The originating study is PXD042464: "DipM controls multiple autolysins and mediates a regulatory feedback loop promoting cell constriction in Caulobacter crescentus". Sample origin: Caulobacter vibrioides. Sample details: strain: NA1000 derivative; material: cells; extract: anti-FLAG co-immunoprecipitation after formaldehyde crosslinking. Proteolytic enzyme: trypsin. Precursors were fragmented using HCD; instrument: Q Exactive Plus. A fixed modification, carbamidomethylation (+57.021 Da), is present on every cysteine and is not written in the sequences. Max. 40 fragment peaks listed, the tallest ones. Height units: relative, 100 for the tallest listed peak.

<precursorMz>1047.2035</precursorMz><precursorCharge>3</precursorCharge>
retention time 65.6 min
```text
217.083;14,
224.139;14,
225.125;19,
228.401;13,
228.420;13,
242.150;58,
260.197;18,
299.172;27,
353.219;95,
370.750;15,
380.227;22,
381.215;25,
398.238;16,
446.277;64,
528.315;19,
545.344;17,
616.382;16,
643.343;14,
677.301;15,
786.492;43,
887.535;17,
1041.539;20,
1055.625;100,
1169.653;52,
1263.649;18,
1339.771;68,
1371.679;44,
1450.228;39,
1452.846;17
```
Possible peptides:
1. QLGVSEGDGDAESADKQLGLNPATGLAVWLK - 0.90
Modified residues: none; Precursor mass error: +1.7 ppm; Matched intensity: 70%; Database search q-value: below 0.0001; Protein: DNA topoisomerase 1 (topA, A0A0H3CA12); Observed mass: 3138.589 Da
Explained peaks:
1055.625 y10
1339.771 y13
446.277 y3
242.150 b2
1371.679 y27 2+
786.492 y7
299.172 b3
381.215 b4-NH3
380.227 b4-H2O
528.315 y10 2+
225.125 b2-NH3
1263.649 y25 2+
260.197 y2
1452.846 y14
887.535 y8
545.344 y4
398.238 b4
616.382 y5
217.083 int SE
224.139 b2-H2O